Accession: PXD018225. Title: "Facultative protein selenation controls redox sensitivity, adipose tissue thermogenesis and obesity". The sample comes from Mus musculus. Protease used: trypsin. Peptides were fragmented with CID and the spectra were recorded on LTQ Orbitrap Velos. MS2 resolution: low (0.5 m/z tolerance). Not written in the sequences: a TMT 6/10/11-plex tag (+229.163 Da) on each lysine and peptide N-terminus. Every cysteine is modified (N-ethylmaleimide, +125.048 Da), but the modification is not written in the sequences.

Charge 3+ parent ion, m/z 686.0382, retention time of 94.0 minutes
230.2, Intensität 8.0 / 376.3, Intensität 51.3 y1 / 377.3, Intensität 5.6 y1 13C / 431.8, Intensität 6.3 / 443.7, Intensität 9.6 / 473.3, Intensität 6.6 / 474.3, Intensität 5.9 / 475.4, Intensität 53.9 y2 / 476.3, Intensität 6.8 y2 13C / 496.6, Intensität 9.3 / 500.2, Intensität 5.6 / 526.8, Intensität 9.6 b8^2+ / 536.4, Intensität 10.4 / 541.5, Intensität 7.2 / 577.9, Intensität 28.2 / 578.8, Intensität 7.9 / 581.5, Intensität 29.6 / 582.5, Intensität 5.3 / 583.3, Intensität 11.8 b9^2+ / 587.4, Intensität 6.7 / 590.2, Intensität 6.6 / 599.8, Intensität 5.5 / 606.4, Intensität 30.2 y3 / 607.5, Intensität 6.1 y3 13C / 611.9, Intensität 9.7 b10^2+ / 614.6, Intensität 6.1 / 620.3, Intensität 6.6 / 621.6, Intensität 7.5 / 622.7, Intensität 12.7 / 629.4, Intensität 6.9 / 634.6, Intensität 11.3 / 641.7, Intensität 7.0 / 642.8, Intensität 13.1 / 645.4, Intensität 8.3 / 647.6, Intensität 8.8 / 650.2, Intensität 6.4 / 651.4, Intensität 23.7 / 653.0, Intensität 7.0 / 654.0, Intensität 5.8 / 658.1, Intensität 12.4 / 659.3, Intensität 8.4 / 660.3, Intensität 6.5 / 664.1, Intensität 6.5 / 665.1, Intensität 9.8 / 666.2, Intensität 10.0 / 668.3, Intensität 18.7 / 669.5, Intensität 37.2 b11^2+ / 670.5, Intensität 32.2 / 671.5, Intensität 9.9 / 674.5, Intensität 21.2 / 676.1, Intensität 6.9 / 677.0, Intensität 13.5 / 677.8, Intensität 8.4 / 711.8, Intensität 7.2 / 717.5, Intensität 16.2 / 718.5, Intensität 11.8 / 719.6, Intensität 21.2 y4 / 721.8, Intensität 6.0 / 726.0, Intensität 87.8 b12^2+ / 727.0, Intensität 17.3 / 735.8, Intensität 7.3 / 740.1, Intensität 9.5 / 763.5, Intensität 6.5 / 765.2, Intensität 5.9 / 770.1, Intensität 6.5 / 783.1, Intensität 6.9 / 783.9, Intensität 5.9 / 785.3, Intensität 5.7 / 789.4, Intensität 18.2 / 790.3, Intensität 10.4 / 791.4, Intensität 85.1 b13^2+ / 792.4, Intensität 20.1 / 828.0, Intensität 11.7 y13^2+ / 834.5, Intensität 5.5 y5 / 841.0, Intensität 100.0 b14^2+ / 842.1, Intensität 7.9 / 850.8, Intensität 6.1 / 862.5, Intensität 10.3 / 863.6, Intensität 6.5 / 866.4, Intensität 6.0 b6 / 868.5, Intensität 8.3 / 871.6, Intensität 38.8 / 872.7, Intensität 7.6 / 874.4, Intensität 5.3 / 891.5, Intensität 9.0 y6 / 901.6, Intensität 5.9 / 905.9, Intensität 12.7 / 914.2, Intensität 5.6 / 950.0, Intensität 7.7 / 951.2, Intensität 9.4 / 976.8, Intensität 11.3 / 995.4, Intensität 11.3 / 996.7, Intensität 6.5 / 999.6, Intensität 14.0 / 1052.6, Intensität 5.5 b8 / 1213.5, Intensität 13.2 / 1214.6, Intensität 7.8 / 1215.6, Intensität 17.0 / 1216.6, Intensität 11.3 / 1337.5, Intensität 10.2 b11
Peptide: TAM[Oxidation]SVMADLGDLMVK
Est. probability: 85%
Other candidates: anything else (prob. 15%)
Modifications: oxidation on M3; Formula: C82[13C]8H156N18[15N]2O27S3; Mass error: +5.2 ppm; Intensity explained: 40%; Order taken from the database: T1-A2, M3-M6, A7-D8